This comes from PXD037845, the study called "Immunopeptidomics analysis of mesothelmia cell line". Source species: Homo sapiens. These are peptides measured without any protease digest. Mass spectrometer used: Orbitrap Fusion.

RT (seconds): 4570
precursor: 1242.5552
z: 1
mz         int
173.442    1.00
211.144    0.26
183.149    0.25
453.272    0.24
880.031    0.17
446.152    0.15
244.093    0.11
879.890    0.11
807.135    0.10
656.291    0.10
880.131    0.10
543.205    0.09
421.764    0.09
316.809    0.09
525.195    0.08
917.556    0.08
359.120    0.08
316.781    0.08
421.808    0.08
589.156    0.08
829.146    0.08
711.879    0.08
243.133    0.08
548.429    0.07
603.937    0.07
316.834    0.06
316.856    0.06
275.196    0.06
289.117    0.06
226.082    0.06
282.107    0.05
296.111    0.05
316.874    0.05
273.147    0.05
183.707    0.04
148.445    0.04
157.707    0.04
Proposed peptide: NEDSPIIEYY [probable]
Chemical formula: C56H79N11O21
Precursor error: +2.2 ppm
Share of listed intensity explained: 14%
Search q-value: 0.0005
Protein's organism: Homo sapiens
Measured neutral mass: 1241.548 Da
Order taken from the database: N1-E2, I7-Y10
Peak assignments:
mz,ion
244.093,b2
359.120,b3
446.152,b4
525.195,b5-H2O
543.205,b5
656.291,b6